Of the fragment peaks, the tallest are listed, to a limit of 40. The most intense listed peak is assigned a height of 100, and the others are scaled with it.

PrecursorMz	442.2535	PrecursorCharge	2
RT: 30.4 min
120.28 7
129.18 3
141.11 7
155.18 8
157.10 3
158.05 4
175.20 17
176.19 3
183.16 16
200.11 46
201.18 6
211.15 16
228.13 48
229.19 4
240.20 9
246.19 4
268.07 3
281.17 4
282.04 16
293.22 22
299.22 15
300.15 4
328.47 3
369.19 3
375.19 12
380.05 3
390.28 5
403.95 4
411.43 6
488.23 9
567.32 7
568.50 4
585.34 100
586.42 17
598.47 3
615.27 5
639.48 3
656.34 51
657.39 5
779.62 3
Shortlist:
- NLAPIAER (firm)
Modifications: none | Mass error: +0.1 ppm | Backbone bonds with an ion: 5 of 7 | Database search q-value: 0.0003 | Observed mass: 882.492 Da
Fragment ions:
120.28 7 (unassigned)
129.18 3 (unassigned)
141.11 7 (unassigned)
155.18 8 (unassigned)
157.10 3 (y(1)-H2O)
158.05 4 (y(1)-NH3)
175.20 17 (y(1))
176.19 3 (unassigned)
183.16 16 (unassigned)
200.11 46 (a(2))
201.18 6 (unassigned)
211.15 16 (b(2)-NH3)
228.13 48 (b(2))
229.19 4 (unassigned)
240.20 9 (unassigned)
246.19 4 (unassigned)
268.07 3 (unassigned)
281.17 4 (b(3)-H2O)
282.04 16 (b(3)-NH3)
293.22 22 (y(5)^2)
299.22 15 (b(3))
300.15 4 (unassigned)
328.47 3 (unassigned)
369.19 3 (unassigned)
375.19 12 (y(3))
380.05 3 (unassigned)
390.28 5 (unassigned)
403.95 4 (unassigned)
411.43 6 (unassigned)
488.23 9 (y(4))
567.32 7 (y(5)-H2O)
568.50 4 (unassigned)
585.34 100 (y(5))
586.42 17 (y(5) 13C)
598.47 3 (unassigned)
615.27 5 (unassigned)
639.48 3 (unassigned)
656.34 51 (y(6))
657.39 5 (y(6) 13C)
779.62 3 (unassigned)

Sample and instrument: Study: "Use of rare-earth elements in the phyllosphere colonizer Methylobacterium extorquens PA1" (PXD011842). The sample was sourced from Methylorubrum extorquens PA1. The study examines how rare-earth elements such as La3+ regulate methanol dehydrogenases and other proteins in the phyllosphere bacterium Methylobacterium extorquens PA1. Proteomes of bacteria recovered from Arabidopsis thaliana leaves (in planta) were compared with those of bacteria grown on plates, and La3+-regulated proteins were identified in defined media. The sample was digested using trypsin. The spectra come from Orbitrap Fusion, and fragmentation was by HCD. Fragments were measured at unit resolution, so match them within 0.5 m/z.